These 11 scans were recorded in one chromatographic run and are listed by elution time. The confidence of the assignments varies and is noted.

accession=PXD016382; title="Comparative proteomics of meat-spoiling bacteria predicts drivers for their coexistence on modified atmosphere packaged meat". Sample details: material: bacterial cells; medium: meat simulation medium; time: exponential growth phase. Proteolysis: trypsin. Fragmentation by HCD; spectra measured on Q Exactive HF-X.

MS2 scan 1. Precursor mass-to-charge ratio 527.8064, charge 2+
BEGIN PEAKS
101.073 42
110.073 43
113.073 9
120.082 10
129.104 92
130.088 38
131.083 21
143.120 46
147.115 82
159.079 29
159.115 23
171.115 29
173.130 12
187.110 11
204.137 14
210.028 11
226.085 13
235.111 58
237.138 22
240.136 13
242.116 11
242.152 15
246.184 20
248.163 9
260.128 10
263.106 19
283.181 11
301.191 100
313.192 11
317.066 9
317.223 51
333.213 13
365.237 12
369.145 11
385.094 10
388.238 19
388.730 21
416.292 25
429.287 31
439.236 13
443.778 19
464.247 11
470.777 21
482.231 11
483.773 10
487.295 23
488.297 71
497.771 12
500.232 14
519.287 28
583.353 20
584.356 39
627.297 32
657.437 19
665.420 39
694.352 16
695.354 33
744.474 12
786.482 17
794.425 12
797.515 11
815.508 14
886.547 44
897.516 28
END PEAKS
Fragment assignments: y1 = 147.115, y2 = 246.184, y3 = 317.223, y4 = 416.292, y6 = 657.437, y7 = 786.482, y1-H2O = 129.104, y1-NH3 = 130.088, y8-NH3 = 897.516, y9-NH3++ = 483.773, a2 = 113.073, parent-NH3++ = 519.287, imm(Q) = 101.073
Best candidate: AS(-h2o)QEQLVAVK
How sure: 85%
Close rivals: something else (confidence 15%)
Modified residues: dehydration on S2; Bond coverage: 6 of 9; Precursor neutral mass: 1053.598 Da

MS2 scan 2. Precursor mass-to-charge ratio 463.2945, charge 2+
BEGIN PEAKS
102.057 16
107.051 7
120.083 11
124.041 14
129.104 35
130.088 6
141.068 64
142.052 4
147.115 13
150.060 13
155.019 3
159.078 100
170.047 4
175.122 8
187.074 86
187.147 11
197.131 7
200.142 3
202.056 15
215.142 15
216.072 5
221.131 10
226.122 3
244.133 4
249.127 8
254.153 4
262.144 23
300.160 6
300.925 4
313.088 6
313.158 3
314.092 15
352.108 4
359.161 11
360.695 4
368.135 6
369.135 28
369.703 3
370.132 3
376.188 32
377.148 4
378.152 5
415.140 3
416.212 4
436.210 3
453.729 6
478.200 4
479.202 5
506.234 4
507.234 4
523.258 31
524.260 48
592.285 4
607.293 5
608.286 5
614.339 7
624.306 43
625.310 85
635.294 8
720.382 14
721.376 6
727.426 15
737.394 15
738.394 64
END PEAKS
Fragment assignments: nothing assigned
Best candidate: unidentified
Precursor neutral mass: 924.574 Da

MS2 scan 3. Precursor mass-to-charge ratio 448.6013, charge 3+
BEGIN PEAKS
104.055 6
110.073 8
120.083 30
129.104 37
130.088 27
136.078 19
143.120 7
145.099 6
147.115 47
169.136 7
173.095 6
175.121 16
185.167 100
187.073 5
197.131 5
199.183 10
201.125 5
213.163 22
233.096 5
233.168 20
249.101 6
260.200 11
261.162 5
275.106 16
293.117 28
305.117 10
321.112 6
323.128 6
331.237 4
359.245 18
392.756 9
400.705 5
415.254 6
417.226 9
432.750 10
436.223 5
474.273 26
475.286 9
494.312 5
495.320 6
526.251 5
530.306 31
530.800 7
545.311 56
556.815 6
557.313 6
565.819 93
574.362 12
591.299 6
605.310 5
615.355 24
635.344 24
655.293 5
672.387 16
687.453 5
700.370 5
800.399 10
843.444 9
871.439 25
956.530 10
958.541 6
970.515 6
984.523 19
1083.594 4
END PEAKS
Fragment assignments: y1 = 147.115, y2 = 260.200, y3 = 331.237, y7++ = 415.254, y8 = 958.541, y9++ = 530.306, y10++ = 565.819, y11++ = 615.355, b2 = 213.163, b10 = 1083.594, y1-H2O = 129.104, y1-NH3 = 130.088, y10-H2O++ = 556.815, a2 = 185.167, y10-H2O++ isotope = 557.313
Best candidate: LVATEDRLNALK via the M+1 peak
How sure: 99%
Modified residues: none; Bond coverage: 8 of 11; Precursor neutral mass: 1342.782 Da (M+1 peak)

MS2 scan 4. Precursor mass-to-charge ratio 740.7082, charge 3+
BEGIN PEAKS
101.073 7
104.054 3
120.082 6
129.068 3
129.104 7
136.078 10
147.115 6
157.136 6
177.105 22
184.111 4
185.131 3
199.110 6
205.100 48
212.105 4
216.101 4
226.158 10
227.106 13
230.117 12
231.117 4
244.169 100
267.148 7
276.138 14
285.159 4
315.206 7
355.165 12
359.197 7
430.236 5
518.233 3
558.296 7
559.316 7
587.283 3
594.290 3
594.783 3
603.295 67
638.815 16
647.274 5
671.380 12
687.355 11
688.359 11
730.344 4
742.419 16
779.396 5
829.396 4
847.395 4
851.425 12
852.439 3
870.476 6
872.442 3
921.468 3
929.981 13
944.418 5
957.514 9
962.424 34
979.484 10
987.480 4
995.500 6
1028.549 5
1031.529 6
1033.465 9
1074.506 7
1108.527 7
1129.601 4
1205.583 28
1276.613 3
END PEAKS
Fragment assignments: y1 = 147.115, y6 = 687.355, y8 = 872.442, y10 = 1074.506, b2 = 185.131, b9 = 1031.529, y1-H2O = 129.104, a2 = 157.136, imm(Q) = 101.073, imm(Y) = 136.078, y6 isotope = 688.359
Best candidate: AINKPQDTYISDGQPAWADK via the M+2 peak
How sure: 70%
Close rivals: something else (confidence 30%)
Precursor neutral mass: 2219.103 Da (M+2 peak)

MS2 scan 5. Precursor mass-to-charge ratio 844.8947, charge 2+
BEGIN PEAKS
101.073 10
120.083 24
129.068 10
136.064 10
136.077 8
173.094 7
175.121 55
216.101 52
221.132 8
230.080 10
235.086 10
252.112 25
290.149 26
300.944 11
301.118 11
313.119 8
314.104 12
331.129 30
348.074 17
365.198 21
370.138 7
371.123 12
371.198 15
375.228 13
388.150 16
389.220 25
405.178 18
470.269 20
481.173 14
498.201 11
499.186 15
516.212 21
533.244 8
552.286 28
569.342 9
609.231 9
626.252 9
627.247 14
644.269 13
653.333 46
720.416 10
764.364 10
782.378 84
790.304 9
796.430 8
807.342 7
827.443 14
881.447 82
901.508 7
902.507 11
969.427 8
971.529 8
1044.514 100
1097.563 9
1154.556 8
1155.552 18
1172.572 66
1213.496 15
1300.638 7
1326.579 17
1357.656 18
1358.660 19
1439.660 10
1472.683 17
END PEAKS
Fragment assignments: y1 = 175.121, y2 = 290.149, y3 = 389.220, y4 = 552.286, y5 = 653.333, y6 = 782.378, y7 = 881.447, y8 = 1044.514, y9 = 1172.572, y10 = 1300.638, y11 = 1357.656, y12 = 1472.683, b2 = 216.101, b3 = 331.129, b4 = 388.150, b5 = 516.212, b6 = 644.269, b7 = 807.342, y6-H2O = 764.364, y9-H2O = 1154.556, y9-NH3 = 1155.552, b3-H2O = 313.119, b3-NH3 = 314.104, b4-H2O = 370.138, b4-NH3 = 371.123, b5-H2O = 498.201, b5-NH3 = 499.186, b6-NH3 = 627.247, b7-NH3 = 790.304, int(ND) = 230.080, int(DGQ) = 301.118, imm(Q) = 101.073, imm(Y) = 136.077, y11 isotope = 1358.660
Best candidate: TNDGQQYVETYVDR via the M+1 peak
How sure: 99%
Modified residues: none; Bond coverage: 12 of 13; Source protein: Ribonucleoside-diphosphate reductase (nrdE, A0A9Q3XV17); Precursor neutral mass: 1687.775 Da (M+1 peak)

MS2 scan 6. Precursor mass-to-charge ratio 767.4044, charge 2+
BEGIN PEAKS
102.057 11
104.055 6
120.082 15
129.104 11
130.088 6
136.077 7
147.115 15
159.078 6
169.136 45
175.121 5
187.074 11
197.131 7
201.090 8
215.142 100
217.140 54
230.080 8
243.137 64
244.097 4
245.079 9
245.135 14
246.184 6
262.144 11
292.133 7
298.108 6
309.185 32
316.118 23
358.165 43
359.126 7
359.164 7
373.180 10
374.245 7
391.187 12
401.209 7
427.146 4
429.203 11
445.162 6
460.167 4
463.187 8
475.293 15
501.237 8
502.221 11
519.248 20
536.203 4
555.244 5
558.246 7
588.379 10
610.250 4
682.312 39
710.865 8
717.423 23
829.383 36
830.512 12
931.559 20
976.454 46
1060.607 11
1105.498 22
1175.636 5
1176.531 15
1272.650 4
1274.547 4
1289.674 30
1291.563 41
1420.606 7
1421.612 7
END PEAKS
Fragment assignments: y1 = 147.115, y2 = 246.184, y3 = 374.245, y4 = 475.293, y5 = 588.379, y6 = 717.423, y7 = 830.512, y8 = 931.559, y9 = 1060.607, y10 = 1175.636, y11 = 1289.674, y12++ = 710.865, b2 = 245.135, y1-H2O = 129.104, y1-NH3 = 130.088, y11-NH3 = 1272.650, a2 = 217.140, int(NN(deam)E) = 359.126, imm(E) = 102.057, imm(M) = 104.055
Best candidate: LMNN(deam)ETIELTQVK
How sure: 90%
Close rivals: LMN(deam)NETIELTQVK (confidence 10%)
The peaks do not settle the modification site.
Modified residues: deamidation on N4; Bond coverage: 12 of 12; Precursor neutral mass: 1532.794 Da

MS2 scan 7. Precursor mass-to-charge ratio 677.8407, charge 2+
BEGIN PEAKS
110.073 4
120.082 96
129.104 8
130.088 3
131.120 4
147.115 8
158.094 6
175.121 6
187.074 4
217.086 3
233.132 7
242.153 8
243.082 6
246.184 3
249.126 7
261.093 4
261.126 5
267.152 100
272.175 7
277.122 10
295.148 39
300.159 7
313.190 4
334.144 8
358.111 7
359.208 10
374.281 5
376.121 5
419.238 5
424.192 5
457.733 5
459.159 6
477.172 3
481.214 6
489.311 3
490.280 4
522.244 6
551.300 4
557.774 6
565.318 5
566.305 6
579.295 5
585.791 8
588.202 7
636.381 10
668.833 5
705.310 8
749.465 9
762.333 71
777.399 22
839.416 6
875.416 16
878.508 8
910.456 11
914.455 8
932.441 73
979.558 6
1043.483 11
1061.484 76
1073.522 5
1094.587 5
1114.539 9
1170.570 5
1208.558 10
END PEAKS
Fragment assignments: y1 = 147.115, y2 = 246.184, y3 = 374.281, y4 = 489.311, y5 = 636.381, y6 = 749.465, y7 = 878.508, y8 = 979.558, y8++ = 490.280, y9 = 1094.587, b2 = 261.093, b3 = 376.121, b4 = 477.172, b10 = 1208.558, y1-H2O = 129.104, y1-NH3 = 130.088, b2-H2O = 243.082, b3-H2O = 358.111, b4-H2O = 459.159, b5-H2O = 588.202, parent-H2O++ = 668.833, imm(F) = 120.082
Best candidate: MT(fo)DTEIFDKVK
How sure: 45%
Close rivals: (fo)-MTDTEIFDKVK (confidence 40%); something else (confidence 15%)
The peaks do not settle the modification site.
Precursor neutral mass: 1353.667 Da

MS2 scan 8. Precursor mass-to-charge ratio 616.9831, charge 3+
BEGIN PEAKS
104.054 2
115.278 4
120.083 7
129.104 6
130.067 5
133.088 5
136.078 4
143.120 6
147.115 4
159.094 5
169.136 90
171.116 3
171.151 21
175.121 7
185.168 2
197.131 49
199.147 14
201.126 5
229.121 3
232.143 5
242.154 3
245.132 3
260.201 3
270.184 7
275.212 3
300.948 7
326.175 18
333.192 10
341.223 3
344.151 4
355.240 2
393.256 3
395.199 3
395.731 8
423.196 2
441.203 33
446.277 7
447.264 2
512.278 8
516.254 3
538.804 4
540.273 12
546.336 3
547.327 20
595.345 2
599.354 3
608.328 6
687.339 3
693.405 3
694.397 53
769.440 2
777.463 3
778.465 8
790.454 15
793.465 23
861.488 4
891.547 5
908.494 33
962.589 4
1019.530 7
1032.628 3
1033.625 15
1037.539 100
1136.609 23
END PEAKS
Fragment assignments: y1 = 147.115, y2 = 275.212, y4 = 447.264, y5 = 546.336, y6 = 693.405, y7 = 790.454, y7++ = 395.731, y8 = 861.488, y1-H2O = 129.104, imm(M) = 104.054, imm(F) = 120.083, imm(Y) = 136.078, imm(W) = 159.094
Best candidate: M(ox)TFEYWLAPFVGDKK via the M+1 peak
How sure: 55%
Close rivals: MTFEYW(ox)LAPFVGDKK via the M+1 peak (confidence 20%); something else (confidence 25%)
The peaks do not settle the modification site.
Precursor neutral mass: 1847.927 Da (M+1 peak)

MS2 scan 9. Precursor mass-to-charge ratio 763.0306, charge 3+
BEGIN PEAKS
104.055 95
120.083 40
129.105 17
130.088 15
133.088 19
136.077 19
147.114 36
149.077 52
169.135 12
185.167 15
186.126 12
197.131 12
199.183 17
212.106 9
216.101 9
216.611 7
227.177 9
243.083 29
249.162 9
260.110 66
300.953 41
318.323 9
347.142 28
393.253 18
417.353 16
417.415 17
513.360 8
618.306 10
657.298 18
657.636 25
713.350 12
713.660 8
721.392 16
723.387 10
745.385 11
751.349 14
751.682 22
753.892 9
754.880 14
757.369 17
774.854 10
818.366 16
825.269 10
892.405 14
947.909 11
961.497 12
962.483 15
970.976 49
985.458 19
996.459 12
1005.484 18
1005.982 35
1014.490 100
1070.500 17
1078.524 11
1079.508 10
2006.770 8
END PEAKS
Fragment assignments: y1 = 147.114, y3 = 393.253, y3++ = 197.131, y6 = 721.392, y17++ = 970.976, y18++ = 1014.490, y19++ = 1078.524, b2 = 260.110, b3 = 347.142, y1-H2O = 129.105, y1-NH3 = 130.088, y18-H2O++ = 1005.484, y18-NH3++ = 1005.982, b2-NH3 = 243.083, int(QS) = 216.101, imm(M) = 104.055, imm(F) = 120.083
Best candidate: MQSPVLEALSEEVDNVDFVK with a calcium ion in place of two protons (+37.947 Da); the site is not settled
How sure: 40%
Close rivals: something else (confidence 60%)
Precursor neutral mass: 2286.070 Da

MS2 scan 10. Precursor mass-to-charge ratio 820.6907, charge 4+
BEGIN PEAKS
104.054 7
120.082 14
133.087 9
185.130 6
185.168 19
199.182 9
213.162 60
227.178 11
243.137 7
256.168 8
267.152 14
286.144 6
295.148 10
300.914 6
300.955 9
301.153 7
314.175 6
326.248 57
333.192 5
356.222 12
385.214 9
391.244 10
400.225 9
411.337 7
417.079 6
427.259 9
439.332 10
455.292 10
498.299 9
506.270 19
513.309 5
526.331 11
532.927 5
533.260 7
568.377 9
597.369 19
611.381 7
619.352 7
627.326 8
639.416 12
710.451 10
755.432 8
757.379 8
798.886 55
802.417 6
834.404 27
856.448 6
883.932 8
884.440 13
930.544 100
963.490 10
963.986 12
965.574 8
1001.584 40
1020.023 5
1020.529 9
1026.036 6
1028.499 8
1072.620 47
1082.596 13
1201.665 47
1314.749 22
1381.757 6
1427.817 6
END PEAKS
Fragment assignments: y3 = 333.192, y7 = 757.379, y8 = 856.448, y10 = 1028.499, y15++ = 798.886, y15+++ = 532.927, y16++ = 834.404, y17++ = 883.932, y18+++ = 627.326, y25+++ = 884.440, b4 = 301.153, b5 = 400.225, b6 = 513.309, b8 = 755.432, b10 = 965.574, imm(M) = 104.054, y15+++ isotope = 533.260
Best candidate: TAGAVILEPIM(ox)AVDIVAPEDNLGDVMGHVSAR via the M+3 peak
How sure: 90%
Modified residues: oxidation on M11; Bond coverage: 14 of 31; Precursor neutral mass: 3278.734 Da (M+3 peak)

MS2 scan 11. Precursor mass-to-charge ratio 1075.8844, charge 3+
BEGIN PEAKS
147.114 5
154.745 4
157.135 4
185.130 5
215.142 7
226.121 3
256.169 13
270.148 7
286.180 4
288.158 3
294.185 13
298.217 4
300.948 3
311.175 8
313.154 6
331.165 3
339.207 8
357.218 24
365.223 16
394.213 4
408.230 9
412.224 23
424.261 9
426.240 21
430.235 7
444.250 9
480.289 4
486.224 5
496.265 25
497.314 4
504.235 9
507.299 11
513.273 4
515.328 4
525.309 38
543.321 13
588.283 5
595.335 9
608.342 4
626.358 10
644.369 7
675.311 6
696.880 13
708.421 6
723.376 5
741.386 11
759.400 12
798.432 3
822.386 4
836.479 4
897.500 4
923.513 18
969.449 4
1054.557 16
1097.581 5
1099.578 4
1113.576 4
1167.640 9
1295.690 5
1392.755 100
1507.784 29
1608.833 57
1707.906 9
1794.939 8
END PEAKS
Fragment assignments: y5 = 588.283, y6 = 675.311, y7 = 822.386, y8 = 969.449, b2 = 185.130, b3 = 298.217, a2 = 157.135
Best candidate: AILAGFDGIELHGANLYLMQQFFSPDSNR via the M+1 peak
How sure: 55%
Close rivals: something else (confidence 45%)
Precursor neutral mass: 3224.631 Da (M+1 peak)